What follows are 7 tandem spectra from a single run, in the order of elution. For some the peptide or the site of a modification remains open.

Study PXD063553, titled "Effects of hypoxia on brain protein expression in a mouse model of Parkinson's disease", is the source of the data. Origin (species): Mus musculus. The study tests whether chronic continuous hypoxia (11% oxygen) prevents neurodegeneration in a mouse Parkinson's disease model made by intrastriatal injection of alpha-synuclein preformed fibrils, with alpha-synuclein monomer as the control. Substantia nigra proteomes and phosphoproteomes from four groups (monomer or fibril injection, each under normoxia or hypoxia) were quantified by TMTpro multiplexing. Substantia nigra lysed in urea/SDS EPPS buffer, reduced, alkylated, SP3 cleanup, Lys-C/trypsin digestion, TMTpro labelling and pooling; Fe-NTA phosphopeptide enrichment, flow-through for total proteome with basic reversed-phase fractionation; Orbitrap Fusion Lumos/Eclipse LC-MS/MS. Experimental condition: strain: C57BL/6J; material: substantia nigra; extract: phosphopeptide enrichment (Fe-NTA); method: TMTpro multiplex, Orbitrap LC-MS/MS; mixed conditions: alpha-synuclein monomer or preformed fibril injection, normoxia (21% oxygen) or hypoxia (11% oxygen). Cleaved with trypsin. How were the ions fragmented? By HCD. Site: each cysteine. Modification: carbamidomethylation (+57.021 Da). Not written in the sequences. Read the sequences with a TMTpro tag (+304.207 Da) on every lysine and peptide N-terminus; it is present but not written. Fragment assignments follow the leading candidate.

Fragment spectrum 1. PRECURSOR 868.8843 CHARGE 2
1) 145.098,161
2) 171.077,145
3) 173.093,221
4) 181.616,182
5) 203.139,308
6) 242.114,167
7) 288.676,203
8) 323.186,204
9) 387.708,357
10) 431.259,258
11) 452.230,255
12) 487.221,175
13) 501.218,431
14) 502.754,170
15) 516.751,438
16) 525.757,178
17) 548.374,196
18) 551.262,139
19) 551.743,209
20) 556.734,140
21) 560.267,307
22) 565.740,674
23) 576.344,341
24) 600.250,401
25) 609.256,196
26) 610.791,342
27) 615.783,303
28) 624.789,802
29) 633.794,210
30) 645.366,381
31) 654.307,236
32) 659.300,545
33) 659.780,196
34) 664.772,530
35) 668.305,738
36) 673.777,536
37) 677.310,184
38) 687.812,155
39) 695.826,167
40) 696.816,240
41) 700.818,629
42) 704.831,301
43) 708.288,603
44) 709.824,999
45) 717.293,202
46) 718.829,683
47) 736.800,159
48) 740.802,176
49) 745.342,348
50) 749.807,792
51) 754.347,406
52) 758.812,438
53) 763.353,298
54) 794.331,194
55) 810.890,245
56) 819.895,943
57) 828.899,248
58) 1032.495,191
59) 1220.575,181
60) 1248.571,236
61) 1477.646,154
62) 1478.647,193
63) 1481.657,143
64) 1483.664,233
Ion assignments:
parent-H3PO4 2+ 819.895
b(8)-H3PO4 2+ 624.789
b(9)-H3PO4 2+ 668.305
b(10)-H3PO4 2+ 718.829
b(6) 2+ 565.740
b(9)-H2O 2+ 708.288
b(8) 2+ 673.777
b(8)-H2O 2+ 664.772
b(6)-H3PO4 2+ 516.751
b(10)-H2O 2+ 758.812
b(11)-H3PO4 2+ 754.347
b(7)-H2O 2+ 600.250
b(3)-H3PO4 645.366
b(2) 576.344
y(2) 203.139
b(7)-H3PO4 2+ 560.267
b(8)-H3PO4 1248.571
int TA 173.093
b(9) 2+ 717.293
b(7) 2+ 609.256
b(11)-H2O 2+ 794.331
b(6)-H3PO4 1032.495
int TA-CO 145.098
b(6)-H2O 2+ 556.734
Peptide call: RDS[+79.9663]EEESESTAL
Match probability: 99%
Precursor error: +3.8 ppm; Protein match: Rho GTPase-activating protein 44 (Arhgap44, Q5SSM3); Organism: Mus musculus

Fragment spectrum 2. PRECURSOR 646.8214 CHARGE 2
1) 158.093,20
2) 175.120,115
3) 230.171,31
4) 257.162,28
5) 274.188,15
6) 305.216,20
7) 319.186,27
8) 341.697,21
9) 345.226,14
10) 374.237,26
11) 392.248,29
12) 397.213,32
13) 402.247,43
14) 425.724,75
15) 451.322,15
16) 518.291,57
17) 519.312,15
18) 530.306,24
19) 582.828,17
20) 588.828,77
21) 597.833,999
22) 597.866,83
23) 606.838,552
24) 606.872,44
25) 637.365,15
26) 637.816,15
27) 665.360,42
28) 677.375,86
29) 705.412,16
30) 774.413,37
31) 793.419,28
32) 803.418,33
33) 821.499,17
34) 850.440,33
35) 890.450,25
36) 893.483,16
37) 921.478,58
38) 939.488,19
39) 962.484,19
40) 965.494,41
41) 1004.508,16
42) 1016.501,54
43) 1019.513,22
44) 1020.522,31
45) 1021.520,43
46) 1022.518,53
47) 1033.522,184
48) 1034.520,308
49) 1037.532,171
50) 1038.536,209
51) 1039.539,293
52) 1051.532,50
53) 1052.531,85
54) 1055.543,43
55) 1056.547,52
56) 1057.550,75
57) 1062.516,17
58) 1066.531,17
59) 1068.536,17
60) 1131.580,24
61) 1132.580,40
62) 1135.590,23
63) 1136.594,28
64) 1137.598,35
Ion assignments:
parent-H3PO4 2+ 597.833
y(1) 175.120
y(6) 677.375
b(7)-H3PO4 921.478
b(3)-H3PO4 518.291
y(4) 402.247
b(4)-H3PO4 665.360
y(8)-H3PO4 803.418
b(6)-H3PO4 850.440
b(1) 392.248
b(5)-H3PO4 793.419
y(2)-NH3 257.162
y(5) 530.306
whole tag 305.216
y(1)-NH3 158.093
parent-H2O 2+ 637.816
y(2) 274.188
y(3) 345.226
Peptide call: SGS[+79.9663]FQGAVR
Match probability: 90%
Close rivals: S[+79.9663]GSFQGAVR (confidence 5%)
Positional isomers that this scan does not fully resolve.
Precursor error: +2.8 ppm; Protein match: Calcium-transporting ATPase (Atp2b3, A2ALL9); Organism: Mus musculus

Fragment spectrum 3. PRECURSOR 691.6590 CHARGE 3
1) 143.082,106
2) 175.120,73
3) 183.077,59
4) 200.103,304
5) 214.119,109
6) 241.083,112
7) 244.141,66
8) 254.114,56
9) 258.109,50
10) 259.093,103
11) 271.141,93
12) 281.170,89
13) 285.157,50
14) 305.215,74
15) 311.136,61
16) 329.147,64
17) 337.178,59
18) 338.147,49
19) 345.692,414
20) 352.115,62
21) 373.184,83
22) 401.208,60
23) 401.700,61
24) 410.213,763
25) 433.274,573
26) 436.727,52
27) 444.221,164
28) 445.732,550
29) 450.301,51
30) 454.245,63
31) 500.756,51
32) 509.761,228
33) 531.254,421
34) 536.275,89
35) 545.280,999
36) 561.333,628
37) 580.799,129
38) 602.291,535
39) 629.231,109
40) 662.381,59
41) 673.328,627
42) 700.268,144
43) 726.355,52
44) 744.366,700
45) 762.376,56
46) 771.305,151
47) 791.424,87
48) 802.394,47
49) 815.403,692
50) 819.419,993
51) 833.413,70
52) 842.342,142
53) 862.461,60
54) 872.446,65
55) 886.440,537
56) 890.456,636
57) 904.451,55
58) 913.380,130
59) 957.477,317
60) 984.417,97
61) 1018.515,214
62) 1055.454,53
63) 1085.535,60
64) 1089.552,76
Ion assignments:
b(4) 819.419
y(8)-H3PO4 744.366
y(9)-H3PO4 815.403
b(5) 890.456
b(2) 561.333
y(7)-H3PO4 673.328
b(1) 433.274
y(10)-H3PO4 886.440
y(6)-H3PO4 602.291
y(5)-H3PO4 531.254
y(11)-H3PO4 957.477
int AQ 200.103
b(6) 1018.515
y(4)-H3PO4 444.221
y(7) 771.305
y(6) 700.268
y(8) 842.342
y(9) 913.380
int EE-H2O 241.083
int AAA 214.119
y(5) 629.231
int AA 143.082
int EE 259.093
y(10) 984.417
int AQA 271.141
a(4) 791.424
y(3)-H3PO4 373.184
b(7) 1089.552
whole tag 305.215
y(1) 175.120
y(2)-H3PO4 244.141
b(5)-H2O 872.446
int EAQ 329.147
int EAQ-H2O 311.136
a(5) 862.461
y(12)-H3PO4 1085.535
a(3) 662.381
y(11) 1055.454
int QE 258.109
int AAAA 285.157
b(4)-NH3 802.394
Peptide call: QQEEAQAAAAAASAES[+79.9663]R
Match probability: 99%
Precursor error: +2.7 ppm; Protein match: Sodium channel protein type 2 subunit alpha (Scn2a, B1AWN6); Organism: Mus musculus

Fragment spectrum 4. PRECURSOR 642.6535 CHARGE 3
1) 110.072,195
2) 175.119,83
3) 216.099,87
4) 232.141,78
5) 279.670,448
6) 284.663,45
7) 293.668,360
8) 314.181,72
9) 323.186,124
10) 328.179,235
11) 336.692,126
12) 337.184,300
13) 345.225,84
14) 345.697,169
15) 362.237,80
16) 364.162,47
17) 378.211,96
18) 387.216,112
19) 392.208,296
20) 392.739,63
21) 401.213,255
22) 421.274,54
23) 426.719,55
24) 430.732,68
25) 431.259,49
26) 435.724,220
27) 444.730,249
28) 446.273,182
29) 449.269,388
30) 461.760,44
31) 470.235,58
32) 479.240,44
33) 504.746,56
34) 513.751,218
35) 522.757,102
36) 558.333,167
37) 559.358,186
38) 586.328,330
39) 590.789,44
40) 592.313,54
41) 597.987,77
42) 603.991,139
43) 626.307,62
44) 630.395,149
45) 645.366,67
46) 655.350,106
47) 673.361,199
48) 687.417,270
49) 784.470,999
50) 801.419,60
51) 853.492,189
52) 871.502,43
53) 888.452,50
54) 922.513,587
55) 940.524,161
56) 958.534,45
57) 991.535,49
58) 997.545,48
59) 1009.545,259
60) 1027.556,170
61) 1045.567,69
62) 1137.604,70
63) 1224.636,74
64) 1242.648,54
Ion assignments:
y(8) 784.470
b(2) 449.269
b(3) 2+ 293.668
b(3) 586.328
b(4) 2+ 337.184
b(5)-H2O 2+ 392.208
y(7) 687.417
b(5) 2+ 401.213
b(6) 2+ 444.730
b(4)-H2O 2+ 328.179
b(6)-H2O 2+ 435.724
b(4) 673.361
imm H 110.072
y(9)-H2O 853.492
y(5) 559.358
y(4) 446.273
y(11)-H3PO4 1027.556
a(3) 558.333
y(10)-H3PO4 940.524
y(6) 630.395
b(4)-H2O 655.350
b(8)-H3PO4 2+ 522.757
int SQ 216.099
y(3) 345.225
y(1) 175.119
b(1) 362.237
y(2) 232.141
a(4) 645.366
y(8) 2+ 392.739
b(5) 801.419
y(13)-H3PO4 1242.648
a(2) 421.274
b(6) 888.452
b(2)-H2O 431.259
b(3)-H2O 2+ 284.663
b(7)-H3PO4 2+ 479.240
y(9) 871.502
Peptide call: GSHSQSS[+79.9663]SPGALTLGR
Match probability: 70%
Close rivals: GSHSQS[+79.9663]SSPGALTLGR (confidence 15%); GSHSQSSS[+79.9663]PGALTLGR (confidence 10%)
Positional isomers that this scan does not fully resolve.
Protein match: Synapsin-1 (Syn1, O88935); Organism: Mus musculus

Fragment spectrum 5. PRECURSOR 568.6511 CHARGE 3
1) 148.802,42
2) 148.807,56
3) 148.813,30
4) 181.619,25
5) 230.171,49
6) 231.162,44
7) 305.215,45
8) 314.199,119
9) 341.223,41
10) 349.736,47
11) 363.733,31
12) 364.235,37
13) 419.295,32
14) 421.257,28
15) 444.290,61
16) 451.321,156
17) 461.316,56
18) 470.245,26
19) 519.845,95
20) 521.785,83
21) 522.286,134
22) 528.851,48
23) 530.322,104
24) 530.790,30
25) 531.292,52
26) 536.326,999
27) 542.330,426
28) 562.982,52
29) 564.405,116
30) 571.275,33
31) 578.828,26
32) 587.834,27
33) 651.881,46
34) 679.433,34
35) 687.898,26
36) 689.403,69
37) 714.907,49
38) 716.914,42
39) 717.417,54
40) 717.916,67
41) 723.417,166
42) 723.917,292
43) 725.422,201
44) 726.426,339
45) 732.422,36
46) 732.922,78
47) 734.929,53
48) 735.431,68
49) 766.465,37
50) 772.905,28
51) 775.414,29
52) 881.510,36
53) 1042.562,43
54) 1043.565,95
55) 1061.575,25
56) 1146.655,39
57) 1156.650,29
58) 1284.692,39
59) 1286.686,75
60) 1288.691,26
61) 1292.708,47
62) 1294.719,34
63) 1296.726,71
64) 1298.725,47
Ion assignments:
y(1) 451.321
b(3)-H3PO4 2+ 314.199
y(2) 564.405
b(7)-H3PO4 2+ 521.785
b(1) 461.316
whole tag 305.215
b(1) 2+ 231.162
b(7)-H3PO4 1042.562
y(4) 766.465
y(3) 679.433
b(4)-H3PO4 2+ 363.733
Peptide call: RPS[+79.9663]VNSDLK
Match probability: 90%
Precursor error: +3.0 ppm; Protein match: GTP-binding protein Rhes (Rasd2, P63032); Organism: Mus musculus

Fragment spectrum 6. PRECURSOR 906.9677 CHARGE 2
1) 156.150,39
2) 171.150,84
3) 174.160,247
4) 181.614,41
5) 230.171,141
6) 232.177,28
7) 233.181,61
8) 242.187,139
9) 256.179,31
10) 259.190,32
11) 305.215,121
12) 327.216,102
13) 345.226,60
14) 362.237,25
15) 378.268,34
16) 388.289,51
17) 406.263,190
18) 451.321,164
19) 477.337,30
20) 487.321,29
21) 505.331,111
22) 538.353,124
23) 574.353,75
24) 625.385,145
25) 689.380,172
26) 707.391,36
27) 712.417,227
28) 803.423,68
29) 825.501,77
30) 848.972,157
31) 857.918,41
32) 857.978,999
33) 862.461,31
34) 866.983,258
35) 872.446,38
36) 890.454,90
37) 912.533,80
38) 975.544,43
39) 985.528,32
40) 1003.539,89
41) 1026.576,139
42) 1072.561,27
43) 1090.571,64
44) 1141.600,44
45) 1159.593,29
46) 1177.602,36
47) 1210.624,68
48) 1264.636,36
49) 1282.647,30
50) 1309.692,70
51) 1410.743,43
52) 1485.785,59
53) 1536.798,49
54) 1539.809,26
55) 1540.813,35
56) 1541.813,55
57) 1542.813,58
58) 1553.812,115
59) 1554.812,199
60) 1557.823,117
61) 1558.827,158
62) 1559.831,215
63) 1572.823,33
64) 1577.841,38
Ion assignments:
parent-H3PO4 2+ 857.978
y(4) 712.417
b(1) 406.263
b(4)-H3PO4 689.380
y(1) 451.321
y(3) 625.385
y(7) 1026.576
y(2) 538.353
whole tag 305.215
b(2) 505.331
b(6)-H3PO4 890.454
b(7)-H3PO4 1003.539
y(6) 912.533
y(5) 825.501
b(3)-H3PO4 574.353
y(10)-H3PO4 1309.692
y(9)-H3PO4 1210.624
b(5)-H3PO4 803.423
b(8)-H3PO4 1090.571
y(8) 1141.600
b(10)-H3PO4 1264.636
b(9)-H3PO4 1177.602
a(1) 378.268
a(2) 477.337
b(2)-H2O 487.321
Peptide call: TVS[+79.9663]DNSLSSSK
Match probability: 99%
Precursor error: +2.5 ppm; Protein match: Formin-binding protein 1 (Fnbp1, Q80TY0); Organism: Mus musculus

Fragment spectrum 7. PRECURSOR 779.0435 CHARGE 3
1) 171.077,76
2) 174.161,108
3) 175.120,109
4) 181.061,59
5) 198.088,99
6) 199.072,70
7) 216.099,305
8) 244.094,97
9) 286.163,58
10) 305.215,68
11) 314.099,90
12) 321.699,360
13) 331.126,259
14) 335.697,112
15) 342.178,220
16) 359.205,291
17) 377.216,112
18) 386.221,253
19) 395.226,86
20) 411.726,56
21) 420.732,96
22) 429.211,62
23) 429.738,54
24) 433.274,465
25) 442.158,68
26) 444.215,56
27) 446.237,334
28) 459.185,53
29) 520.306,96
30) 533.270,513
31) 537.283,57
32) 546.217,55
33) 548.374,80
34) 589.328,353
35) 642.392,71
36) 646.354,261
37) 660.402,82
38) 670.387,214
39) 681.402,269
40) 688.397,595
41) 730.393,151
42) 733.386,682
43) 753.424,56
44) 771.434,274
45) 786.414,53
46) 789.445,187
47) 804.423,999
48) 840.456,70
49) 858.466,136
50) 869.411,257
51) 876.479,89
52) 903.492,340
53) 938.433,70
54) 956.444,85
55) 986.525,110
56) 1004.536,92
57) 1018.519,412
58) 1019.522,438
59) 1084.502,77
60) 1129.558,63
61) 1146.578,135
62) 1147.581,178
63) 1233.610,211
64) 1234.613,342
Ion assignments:
y(8) 804.423
y(7) 733.386
b(4)-H3PO4 688.397
y(5) 533.270
b(1) 433.274
y(10) M+1 1019.522
y(10) 1018.519
b(3)-H3PO4 589.328
y(9) 903.492
y(4) 446.237
int SQ 216.099
y(3) 359.205
y(6) 646.354
int SQD 331.126
b(5)-H2O 869.411
y(3)-NH3 342.178
y(12) 1233.610
b(5)-H3PO4 789.445
y(11) M+1 1147.581
y(11) 1146.578
y(1) 175.120
int SQ-H2O 198.088
int QD 244.094
b(2) 520.306
b(7)-H3PO4 1004.536
b(6)-H3PO4 876.479
b(6)-H2O 956.444
b(7)-H2O 1084.502
whole tag 305.215
y(11)-NH3 1129.558
y(4)-NH3 429.211
int QSQD 459.185
y(8)-H2O 786.414
Peptide call: QSS[+79.9663]VTSQSQDVASLSSPSR
Match probability: 95%
Precursor error: +2.6 ppm; Protein match: Calcium-transporting ATPase (Atp2b2, S4R1C4); Organism: Mus musculus